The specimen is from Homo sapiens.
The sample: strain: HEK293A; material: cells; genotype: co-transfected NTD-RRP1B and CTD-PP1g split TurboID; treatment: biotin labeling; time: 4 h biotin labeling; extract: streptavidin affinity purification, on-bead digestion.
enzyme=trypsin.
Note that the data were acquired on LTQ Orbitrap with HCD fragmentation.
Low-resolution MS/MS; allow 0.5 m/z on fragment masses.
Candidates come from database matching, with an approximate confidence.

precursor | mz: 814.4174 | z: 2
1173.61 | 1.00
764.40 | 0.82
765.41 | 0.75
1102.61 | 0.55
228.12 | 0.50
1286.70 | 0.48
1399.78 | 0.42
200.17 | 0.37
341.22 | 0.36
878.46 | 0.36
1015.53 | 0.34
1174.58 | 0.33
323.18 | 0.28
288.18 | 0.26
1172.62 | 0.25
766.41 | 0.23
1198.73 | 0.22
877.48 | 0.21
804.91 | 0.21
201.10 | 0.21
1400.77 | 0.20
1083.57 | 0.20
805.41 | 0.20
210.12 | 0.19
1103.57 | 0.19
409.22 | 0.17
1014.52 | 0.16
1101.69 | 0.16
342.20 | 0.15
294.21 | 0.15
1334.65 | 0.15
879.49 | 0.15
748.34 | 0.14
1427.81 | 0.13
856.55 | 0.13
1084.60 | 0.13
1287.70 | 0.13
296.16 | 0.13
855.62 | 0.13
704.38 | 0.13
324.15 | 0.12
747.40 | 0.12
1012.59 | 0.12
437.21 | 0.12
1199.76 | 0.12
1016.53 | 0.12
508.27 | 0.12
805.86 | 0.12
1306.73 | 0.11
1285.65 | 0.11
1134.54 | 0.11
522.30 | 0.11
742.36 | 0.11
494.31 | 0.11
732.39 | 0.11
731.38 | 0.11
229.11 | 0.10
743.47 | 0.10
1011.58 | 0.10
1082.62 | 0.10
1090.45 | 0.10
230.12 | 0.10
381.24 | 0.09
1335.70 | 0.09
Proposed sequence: VTFGLNRNMTAEFK
Estimated confidence: 0.90
Molecular formula: C72H114N20O21S
Precursor error: +0.9 ppm
Bonds covered: 3 of 13
Precursor neutral mass: 1626.820 Da
Peak labels:
- y2, 294.21
- y4, 494.31
- y12, 1427.81
- b10, 1134.54
- b12, 1334.65
- b9-H2O, 1015.53
- precursor-H2O^2, 805.41
- b12+i, 1335.70